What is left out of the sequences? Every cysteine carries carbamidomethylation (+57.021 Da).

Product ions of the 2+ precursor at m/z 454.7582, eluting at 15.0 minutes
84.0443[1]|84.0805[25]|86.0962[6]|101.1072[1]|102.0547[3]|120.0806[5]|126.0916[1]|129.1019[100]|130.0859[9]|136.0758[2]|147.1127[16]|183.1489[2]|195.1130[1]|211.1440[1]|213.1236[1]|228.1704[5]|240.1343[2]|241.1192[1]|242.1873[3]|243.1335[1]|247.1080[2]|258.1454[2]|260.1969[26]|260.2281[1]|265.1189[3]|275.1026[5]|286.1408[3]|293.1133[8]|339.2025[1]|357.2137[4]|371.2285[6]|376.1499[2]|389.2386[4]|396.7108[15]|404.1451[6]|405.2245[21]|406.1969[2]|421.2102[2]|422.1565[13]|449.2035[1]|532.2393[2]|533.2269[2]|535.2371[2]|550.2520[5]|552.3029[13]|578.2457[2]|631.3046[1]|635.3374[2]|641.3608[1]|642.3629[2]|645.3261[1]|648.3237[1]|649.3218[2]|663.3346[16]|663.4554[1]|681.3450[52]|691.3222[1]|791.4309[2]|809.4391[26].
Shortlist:
- VKEYELK, probability 99%
Molecular formula: C42H69N9O13 | Calculated mass: 907.5015 Da | Precursor error: +0.4 ppm | Cleavages seen: 6 of 6 | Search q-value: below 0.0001 | Measured neutral mass: 907.502 Da | Order not shown by the fragments: none
Matched peaks:
- y1-H2O, 129.1019
- y5, 681.3450
- y6, 809.4391
- y2, 260.1969
- immonium K-NH3, 84.0805
- y6++, 405.2245
- y1, 147.1127
- y5-H2O, 663.3346
- y6-NH3++, 396.7108
- y4, 552.3029
- int. EYE, 422.1565
- y1-NH3, 130.0859
- int. EY, 293.1133
- immonium L/I, 86.0962
- int. EYE-H2O, 404.1451
- y3-H2O, 371.2285
- b2, 228.1704
- int. KEYE, 550.2520
- int. EY-H2O, 275.1026
- b3, 357.2137
- y3, 389.2386
- immonium E, 102.0547
- y2-H2O, 242.1873
- int. EY-CO, 265.1189
- int. KE-H2O, 240.1343
- int. EYEL, 535.2371
- b5, 649.3218
- immonium Y, 136.0758
- int. YEL, 406.1969
- y6-H2O, 791.4309
- int. KEY, 421.2102
- int. KE, 258.1454
- b2-NH3, 211.1440
- b3-H2O, 339.2025
- int. EL, 243.1335
- immonium K, 101.1072
- immonium E-H2O, 84.0443
- b5-H2O, 631.3046

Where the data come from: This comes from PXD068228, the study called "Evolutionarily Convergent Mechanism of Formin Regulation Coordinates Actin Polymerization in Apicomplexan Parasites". Taxonomy: Toxoplasma gondii ME49. Conditions of this sample: strain: ME49; extract: in-gel tryptic digest. Proteolysis was carried out with trypsin. Data were collected on Orbitrap Eclipse.